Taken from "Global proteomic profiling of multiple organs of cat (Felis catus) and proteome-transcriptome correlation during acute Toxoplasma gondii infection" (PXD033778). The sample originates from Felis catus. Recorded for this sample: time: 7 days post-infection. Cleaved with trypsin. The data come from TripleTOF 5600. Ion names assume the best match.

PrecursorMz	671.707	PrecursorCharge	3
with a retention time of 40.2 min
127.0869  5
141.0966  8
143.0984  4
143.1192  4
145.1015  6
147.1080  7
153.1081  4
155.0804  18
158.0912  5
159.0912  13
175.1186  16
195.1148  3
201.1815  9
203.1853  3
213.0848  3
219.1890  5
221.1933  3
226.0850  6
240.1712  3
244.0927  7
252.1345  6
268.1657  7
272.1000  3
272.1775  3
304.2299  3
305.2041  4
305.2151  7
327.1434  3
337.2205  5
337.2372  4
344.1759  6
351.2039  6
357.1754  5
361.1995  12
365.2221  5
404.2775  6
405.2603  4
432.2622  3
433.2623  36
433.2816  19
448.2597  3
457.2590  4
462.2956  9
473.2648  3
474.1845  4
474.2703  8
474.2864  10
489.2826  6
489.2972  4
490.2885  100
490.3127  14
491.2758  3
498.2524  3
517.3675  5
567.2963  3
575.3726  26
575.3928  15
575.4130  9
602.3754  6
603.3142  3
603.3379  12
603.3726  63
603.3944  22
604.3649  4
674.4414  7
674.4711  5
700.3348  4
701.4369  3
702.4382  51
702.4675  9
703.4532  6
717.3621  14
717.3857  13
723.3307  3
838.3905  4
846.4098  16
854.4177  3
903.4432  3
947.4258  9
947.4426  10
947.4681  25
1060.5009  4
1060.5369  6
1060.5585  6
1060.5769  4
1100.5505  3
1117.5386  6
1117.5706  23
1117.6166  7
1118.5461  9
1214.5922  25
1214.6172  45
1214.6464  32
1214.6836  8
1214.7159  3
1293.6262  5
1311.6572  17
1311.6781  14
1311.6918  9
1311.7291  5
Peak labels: 175.12 y_1, 361.20 y_2, 474.29 y_3, 603.31 y_4, 717.36 y_5, 846.41 y_6, 947.47 y_7, 1060.54 y_8, 1117.57 y_9, 1214.62 y_10, 1311.68 y_11, 490.29 b_2, 603.37 b_3, 702.44 b_4, 158.09 y_1-NH3, 344.18 y_2-NH3, 457.26 y_3-NH3, 700.33 y_5-NH3, 1100.55 y_9-NH3, 473.26 b_2-NH3, 462.30 a_2, 575.37 a_3, 127.09 internal PG-CO, 155.08 internal PG, 244.09 internal EN, 252.13 internal PPG, 268.17 internal PGL, 351.20 internal VPPG, 357.18 internal NEL, 474.18 internal TENE, 498.25 internal PGLTE, 159.09 immonium W
Potential peptides:
1. [iTRAQ8plex]-QGIVPPGLTENELWR, probability 99%
Modifications: an iTRAQ 8-plex tag on the N-terminus | Formula: C84[13C]7H145N24[15N]O26 | Monoisotopic mass: 2012.0998 Da | Matched intensity: 51% | Cleavages seen: 13 of 14 | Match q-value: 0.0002 | Species: Felis catus | Precursor neutral mass: 2012.099 Da